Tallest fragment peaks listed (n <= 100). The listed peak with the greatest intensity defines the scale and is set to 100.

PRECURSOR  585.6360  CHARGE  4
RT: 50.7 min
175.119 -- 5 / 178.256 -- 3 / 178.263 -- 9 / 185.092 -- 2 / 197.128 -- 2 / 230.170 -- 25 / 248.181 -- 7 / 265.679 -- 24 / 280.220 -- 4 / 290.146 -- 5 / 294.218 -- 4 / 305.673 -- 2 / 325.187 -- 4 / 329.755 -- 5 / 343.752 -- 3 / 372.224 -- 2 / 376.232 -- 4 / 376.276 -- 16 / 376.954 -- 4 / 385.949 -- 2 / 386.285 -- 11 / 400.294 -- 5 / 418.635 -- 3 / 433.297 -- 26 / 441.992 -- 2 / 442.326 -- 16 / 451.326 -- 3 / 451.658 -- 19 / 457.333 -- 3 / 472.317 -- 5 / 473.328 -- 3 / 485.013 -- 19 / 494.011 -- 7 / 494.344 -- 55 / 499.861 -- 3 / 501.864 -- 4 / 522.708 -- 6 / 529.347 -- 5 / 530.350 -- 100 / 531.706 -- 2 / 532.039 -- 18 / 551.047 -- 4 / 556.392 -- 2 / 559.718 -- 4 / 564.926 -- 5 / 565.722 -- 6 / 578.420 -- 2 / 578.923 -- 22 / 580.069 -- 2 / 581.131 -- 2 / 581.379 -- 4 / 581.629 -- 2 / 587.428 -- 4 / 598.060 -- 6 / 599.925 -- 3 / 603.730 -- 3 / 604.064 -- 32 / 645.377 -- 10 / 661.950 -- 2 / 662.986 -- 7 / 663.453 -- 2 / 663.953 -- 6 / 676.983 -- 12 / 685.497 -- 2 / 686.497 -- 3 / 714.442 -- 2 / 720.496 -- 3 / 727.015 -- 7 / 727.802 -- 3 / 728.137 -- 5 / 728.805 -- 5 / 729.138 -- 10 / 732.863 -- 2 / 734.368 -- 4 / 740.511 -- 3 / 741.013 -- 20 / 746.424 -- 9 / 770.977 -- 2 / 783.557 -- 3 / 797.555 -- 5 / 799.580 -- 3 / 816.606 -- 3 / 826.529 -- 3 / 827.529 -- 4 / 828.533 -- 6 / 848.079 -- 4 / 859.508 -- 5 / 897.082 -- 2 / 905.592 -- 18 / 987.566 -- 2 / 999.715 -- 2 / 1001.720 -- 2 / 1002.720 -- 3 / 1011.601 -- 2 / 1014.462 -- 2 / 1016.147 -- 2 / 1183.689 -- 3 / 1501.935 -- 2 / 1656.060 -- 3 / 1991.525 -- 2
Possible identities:
- [TMT6plex]-K[TMT6plex]VLK[TMT6plex]PVQLTDPGK[TMT6plex] - very strong, 99%
Modifications: a TMT 6/10/11-plex tag on the N-terminus, a TMT 6/10/11-plex tag on K1, a TMT 6/10/11-plex tag on K4 and a TMT 6/10/11-plex tag on K13 | Chemical formula: C97[13C]16H195N21[15N]4O26 | Precursor error: +1.1 ppm | Cleavages seen: 12 of 12 | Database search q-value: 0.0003 | Observed mass: 2338.515 Da | Residues the ladder does not order: none
Labelled peaks: 197.128 (int(PV)), 230.170 (whole tag), 265.679 (y3^2+), 294.218 (b1^2+), 325.187 (int(PVQ)), 343.752 (b2^2+), 376.276 (y1), 386.285 (b4^3+), 400.294 (b3^2+), 418.635 (b5^3+), 433.297 (y2), 451.658 (b6^3+), 494.344 (b7^3+), 530.350 (y3), 532.039 (b8^3+), 565.722 (b9^3+), 578.923 (b4^2+), 581.131 (p-H2O^4+), 581.379 (p-NH3^4+), 581.629 (p-NH3^4+ iso1), 587.428 (b1), 604.064 (b10^3+), 645.377 (y4), 676.983 (b6^2+), 686.497 (b2), 741.013 (b7^2+), 746.424 (y5), 770.977 (y10^2+), 797.555 (b8^2+), 799.580 (b3), 848.079 (b9^2+), 859.508 (y6), 897.082 (b10-NH3^2+), 905.592 (b10^2+), 987.566 (y7), 1183.689 (y9)

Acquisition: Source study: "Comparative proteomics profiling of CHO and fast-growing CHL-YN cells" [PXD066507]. The sample comes from Cricetulus griseus. Digest: trypsin. Setup: Orbitrap Fusion Lumos, HCD.